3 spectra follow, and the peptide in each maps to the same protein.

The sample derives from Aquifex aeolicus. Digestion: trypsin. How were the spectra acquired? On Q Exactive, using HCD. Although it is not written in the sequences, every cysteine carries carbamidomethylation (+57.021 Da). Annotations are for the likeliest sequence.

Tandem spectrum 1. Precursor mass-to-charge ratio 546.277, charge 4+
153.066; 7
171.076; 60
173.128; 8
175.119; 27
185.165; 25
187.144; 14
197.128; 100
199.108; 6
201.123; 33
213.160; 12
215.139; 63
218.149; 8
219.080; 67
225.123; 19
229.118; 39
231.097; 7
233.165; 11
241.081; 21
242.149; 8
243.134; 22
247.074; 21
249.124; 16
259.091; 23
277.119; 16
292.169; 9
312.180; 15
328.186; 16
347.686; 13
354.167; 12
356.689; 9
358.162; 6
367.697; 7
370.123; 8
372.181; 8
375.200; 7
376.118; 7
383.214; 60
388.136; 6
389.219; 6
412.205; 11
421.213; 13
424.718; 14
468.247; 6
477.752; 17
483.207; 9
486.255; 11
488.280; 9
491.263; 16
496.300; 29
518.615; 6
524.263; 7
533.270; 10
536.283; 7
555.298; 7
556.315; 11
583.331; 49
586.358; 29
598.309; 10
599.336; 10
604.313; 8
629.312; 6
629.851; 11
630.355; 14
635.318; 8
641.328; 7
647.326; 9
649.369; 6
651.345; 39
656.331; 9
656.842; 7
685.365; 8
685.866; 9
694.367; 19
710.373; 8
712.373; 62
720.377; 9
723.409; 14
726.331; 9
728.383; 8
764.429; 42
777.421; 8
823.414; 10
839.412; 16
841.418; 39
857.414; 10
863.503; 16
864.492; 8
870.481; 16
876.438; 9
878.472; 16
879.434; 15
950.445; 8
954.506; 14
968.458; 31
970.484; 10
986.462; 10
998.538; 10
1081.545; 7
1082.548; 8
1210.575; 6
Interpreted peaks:
- y1, 175.119
- y2, 312.180
- y3, 383.214
- y4, 496.300
- y5, 583.331
- y5++, 292.169
- y6, 712.373
- y6++, 356.689
- y7, 841.418
- y7++, 421.213
- y8, 954.506
- y8++, 477.752
- y11++, 656.331
- y12++, 720.377
- y15+++, 604.313
- y16++, 970.484
- y16+++, 647.326
- b2, 243.134
- b3, 372.181
- b8, 986.462
- y6-H2O, 694.367
- y6-H2O++, 347.686
- y7-H2O, 823.414
- y7-H2O++, 412.205
- y9-H2O++, 533.270
- b2-H2O, 225.123
- b3-H2O, 354.167
- b4-H2O, 483.207
- b8-H2O, 968.458
- b9-H2O, 1081.545
- b10-H2O, 1210.575
- a2, 215.139
- int. DLE, 358.162
- int. EEE-H2O, 370.123
- int. EEE, 388.136
- int. ELKD, 486.255
- b9-H2O M+1, 1082.548
Peptide: EIEEELKDLELEESIAHR
Confidence: almost certain, 99%
Apparently also in the isolation window: DMEFIQFHPTGLAK (3+), giving y2 218.149, b2 247.074, b3 376.118, y6 586.358, y8 870.481, y9 998.538

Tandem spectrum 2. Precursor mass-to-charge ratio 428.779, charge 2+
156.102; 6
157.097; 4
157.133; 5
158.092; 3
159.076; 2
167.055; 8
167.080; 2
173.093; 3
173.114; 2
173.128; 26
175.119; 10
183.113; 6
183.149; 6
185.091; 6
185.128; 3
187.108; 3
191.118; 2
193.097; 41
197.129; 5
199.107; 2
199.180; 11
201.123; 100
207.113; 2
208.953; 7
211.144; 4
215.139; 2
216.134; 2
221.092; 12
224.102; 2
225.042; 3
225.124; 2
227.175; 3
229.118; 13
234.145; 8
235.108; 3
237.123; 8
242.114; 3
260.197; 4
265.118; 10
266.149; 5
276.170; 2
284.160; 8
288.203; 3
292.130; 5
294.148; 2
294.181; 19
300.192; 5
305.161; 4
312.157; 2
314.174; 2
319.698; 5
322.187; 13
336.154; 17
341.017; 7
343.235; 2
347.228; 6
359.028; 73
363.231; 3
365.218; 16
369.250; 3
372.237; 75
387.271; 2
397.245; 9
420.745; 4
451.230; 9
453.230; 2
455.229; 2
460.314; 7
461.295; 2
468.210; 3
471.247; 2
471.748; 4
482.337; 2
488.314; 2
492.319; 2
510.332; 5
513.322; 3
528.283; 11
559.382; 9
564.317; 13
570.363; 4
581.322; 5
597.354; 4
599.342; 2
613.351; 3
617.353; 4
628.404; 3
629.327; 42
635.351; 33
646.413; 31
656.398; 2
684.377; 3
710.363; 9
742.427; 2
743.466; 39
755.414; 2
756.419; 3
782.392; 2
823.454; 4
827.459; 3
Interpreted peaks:
- y2, 234.145
- y3, 347.228
- y4, 460.314
- y5, 559.382
- y6, 646.413
- y7, 743.466
- y7++, 372.237
- b2, 211.144
- b4, 397.245
- b5, 510.332
- y2-H2O, 216.134
- y6-H2O, 628.404
- y7-H2O++, 363.231
- b5-H2O, 492.319
- a2, 183.149
- a4, 369.250
- a5, 482.337
- int. PSV-H2O, 266.149
- int. PSV, 284.160
- int. SVL, 300.192
Peptide: IPSVLLSK
Confidence: almost certain, 99%

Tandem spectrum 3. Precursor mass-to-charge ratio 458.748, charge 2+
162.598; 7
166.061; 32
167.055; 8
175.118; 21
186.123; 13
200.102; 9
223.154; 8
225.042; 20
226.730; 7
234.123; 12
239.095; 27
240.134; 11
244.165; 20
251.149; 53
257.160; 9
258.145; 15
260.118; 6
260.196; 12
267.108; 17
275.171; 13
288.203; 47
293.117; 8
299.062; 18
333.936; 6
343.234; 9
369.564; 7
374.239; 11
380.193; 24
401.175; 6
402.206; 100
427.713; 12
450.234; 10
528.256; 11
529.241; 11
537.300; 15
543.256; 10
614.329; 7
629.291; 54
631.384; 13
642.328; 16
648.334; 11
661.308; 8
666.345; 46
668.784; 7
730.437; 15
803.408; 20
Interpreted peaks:
- y2, 275.171
- y3, 374.239
- y4, 537.300
- y5, 666.345
- y6, 803.408
- y6++, 402.206
- b2, 251.149
- b3, 380.193
- b4, 543.256
- b5, 642.328
- y2-H2O, 257.160
- y2-NH3, 258.145
- y5-H2O, 648.334
- a2, 223.154
- a5, 614.329
- precursor-NH3++, 450.234
- int. HE, 267.108
- int. HEYV, 529.241
Peptide: IHEYVQK
Confidence: almost certain, 99%

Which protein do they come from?
C4-type zinc ribbon domain-containing protein (aq_1223, O67273).

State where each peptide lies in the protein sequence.
EIEEELKDLELEESIAHR (139-156), IHEYVQK (158-164), IPSVLLSK (207-214).

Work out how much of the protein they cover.
They cover 33 of 235 residues (14%).